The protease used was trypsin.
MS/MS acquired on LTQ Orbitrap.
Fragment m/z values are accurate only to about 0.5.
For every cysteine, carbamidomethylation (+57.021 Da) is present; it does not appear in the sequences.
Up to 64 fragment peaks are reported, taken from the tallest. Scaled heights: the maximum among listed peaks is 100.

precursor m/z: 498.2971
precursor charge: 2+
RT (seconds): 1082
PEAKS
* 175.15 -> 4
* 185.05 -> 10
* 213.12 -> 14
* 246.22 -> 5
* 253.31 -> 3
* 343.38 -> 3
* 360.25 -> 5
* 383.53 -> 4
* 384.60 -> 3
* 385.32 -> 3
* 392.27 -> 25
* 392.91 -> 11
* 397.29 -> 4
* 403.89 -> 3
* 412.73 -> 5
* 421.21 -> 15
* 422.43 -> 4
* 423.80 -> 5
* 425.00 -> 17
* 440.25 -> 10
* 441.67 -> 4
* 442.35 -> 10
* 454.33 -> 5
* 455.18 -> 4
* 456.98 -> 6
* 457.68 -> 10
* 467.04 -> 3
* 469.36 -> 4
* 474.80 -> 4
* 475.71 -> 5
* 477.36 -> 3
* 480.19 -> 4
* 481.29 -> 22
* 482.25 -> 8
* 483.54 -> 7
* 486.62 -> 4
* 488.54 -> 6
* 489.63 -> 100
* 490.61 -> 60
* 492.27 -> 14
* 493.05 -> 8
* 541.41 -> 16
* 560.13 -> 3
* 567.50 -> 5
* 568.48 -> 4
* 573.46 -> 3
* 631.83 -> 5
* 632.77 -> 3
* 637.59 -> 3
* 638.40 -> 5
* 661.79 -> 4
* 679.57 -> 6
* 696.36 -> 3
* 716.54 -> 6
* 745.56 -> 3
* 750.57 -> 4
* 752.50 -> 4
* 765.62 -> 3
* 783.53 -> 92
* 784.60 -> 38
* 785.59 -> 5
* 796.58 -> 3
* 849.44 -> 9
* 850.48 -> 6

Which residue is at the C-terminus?
Lysine, K.

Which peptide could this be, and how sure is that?
LVSEIHAVK (high, 99%)

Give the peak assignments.
185.05 -> a2 | 213.12 -> b2 | 246.22 -> y2 | 392.27 -> y7 2+ | 454.33 -> y4 | 489.63 -> precursor-H2O 2+ | 567.50 -> y5 | 696.36 -> y6 | 750.57 -> b7 | 783.53 -> y7 | 784.60 -> y7 iso1 | 849.44 -> b8